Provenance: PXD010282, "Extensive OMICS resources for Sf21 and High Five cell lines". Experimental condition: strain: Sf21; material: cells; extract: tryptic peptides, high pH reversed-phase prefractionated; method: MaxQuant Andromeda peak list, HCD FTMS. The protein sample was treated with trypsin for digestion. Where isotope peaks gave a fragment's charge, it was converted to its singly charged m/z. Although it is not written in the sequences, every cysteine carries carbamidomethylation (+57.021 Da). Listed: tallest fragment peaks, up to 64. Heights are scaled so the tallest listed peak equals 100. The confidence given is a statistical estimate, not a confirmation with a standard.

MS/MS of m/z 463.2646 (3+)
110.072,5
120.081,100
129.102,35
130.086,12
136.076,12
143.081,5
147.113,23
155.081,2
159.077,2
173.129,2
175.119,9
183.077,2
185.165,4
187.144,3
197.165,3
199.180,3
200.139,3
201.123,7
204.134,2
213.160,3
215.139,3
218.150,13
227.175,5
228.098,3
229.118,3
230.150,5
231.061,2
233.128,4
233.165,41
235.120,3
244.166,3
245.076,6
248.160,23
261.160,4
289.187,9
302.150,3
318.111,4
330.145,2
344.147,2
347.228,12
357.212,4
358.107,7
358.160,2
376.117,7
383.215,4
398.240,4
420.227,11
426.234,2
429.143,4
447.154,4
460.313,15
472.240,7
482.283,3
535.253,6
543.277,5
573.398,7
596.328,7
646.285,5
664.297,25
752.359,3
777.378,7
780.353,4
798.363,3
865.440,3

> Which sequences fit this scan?
#1 KLDDANGTILVTK: 0.99

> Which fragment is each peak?
mz,ion
129.102,y1-H2O
248.160,y2
147.113,y1
460.313,y4
130.086,y1-NH3
347.228,y3
472.240,b4
573.398,y5
230.150,y2-H2O
543.277,b5
357.212,b3
798.363,b8-NH3
344.147,int LDD

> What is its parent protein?
Protein 4.1 homolog isoform X1 (LOC118277426, A0A9R0DGM8, Spodoptera frugiperda), residues 701 to 713 (not unique: other genes encoding it, 1).

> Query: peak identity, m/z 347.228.
The ion at m/z 347.228 is y3, corresponding to the last 3 residues (VTK), charge 1+.

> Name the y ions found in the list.
y1, y2, y3, y4 and y5.

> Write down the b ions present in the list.
b3, b4 and b5.